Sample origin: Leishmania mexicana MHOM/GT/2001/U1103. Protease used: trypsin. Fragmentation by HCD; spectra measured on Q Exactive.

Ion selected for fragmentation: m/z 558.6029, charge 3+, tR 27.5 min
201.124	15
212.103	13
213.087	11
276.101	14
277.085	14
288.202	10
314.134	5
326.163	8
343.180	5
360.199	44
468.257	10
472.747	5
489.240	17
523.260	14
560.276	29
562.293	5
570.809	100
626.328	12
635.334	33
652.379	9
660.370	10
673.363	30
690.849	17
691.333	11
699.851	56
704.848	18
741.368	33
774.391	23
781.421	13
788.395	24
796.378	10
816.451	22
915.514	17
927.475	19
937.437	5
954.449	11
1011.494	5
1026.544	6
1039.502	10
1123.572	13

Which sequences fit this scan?
* GAM(+15.99)EEPVRDLAEQGR	0.99

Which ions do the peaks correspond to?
{"212.103": "b3-CH4SO", "276.101": "b3", "277.085": "internal M(+15.99)E", "360.199": "y3", "468.257": "internal PVRD", "472.747": "y8++", "489.240": "y4", "560.276": "y5", "562.293": "y10-NH3++", "570.809": "y10++", "626.328": "y11-H2O++", "635.334": "y11++", "652.379": "internal PVRDLA", "673.363": "y6", "690.849": "y12-H2O++", "691.333": "y12-NH3++", "699.851": "y12++", "788.395": "y7", "927.475": "y8-NH3", "937.437": "b9-CH4SO", "1026.544": "y9-NH3", "1123.572": "y10-NH3"}

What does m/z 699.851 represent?
You are looking at y12++ at m/z 699.851, which corresponds to the last 12 residues (EEPVRDLAEQGR), charge 2+.

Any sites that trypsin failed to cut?
1 left uncut: after R8.

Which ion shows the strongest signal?
The ion y10++ gives the peak at m/z 570.809; it corresponds to the last 10 residues (PVRDLAEQGR), charge 2+.